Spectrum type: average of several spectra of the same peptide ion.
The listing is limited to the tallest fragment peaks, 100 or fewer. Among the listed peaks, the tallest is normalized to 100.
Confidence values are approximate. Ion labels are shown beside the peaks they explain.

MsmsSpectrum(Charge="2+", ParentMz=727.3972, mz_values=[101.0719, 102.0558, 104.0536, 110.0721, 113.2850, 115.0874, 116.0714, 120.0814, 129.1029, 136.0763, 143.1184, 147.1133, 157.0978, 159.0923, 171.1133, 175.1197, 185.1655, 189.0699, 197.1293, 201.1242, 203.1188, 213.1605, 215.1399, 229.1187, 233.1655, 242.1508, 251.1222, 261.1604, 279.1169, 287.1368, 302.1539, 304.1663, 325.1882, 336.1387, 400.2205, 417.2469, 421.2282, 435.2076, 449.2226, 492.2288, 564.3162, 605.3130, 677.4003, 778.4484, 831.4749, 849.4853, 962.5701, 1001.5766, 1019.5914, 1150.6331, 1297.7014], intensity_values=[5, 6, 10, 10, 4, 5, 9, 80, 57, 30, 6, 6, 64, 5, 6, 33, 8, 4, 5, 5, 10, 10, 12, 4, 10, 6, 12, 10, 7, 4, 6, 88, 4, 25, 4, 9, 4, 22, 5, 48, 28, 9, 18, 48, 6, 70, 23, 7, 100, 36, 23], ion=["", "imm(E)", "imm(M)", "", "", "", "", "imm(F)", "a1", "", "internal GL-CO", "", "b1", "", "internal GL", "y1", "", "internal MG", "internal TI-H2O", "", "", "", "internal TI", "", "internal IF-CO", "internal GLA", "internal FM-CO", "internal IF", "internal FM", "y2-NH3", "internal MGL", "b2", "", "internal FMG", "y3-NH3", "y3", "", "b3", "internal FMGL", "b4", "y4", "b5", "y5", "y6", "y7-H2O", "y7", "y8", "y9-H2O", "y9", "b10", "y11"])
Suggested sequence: (+43.01)-IFMGLATIFLER
Assignment confidence: near certain
Could also be: none close
Intensity explained: 88%; Bonds covered: 11 of 11

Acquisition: The sample was obtained from Escherichia coli. These are HCD spectra.